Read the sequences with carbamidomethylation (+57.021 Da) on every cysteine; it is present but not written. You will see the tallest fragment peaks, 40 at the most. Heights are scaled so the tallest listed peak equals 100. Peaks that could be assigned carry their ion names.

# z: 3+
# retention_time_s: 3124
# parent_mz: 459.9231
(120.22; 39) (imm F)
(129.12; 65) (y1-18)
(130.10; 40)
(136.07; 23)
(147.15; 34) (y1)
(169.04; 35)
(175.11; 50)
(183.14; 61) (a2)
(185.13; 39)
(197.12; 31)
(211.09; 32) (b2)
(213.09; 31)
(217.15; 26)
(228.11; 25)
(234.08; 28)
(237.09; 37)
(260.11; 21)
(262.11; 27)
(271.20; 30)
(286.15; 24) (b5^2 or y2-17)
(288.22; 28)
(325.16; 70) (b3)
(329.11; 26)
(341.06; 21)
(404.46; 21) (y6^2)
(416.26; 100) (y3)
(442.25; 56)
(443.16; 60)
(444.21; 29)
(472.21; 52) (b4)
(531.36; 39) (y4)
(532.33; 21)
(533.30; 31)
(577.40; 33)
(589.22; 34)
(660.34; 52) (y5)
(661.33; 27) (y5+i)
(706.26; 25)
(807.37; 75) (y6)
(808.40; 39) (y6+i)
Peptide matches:
1) PINFVFEDIRK (confidence 99%)
PTMs: none
Chemical formula: C65H100N16O17
Theoretical neutral mass: 1376.7452 Da
Matched intensity: 48%
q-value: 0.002

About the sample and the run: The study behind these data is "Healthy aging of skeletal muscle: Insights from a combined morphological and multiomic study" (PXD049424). The material is from Homo sapiens. Sample details: material: skeletal muscle biopsy; clinical group: healthy (no neuromuscular disorder); extract: whole tissue protein lysate, tryptic digest. The peptides come from proteins digested with trypsin. The mass spectrometer used was Orbitrap Fusion Lumos, with HCD as the fragmentation method. Fragment masses are of low resolution, good to about 0.5 m/z.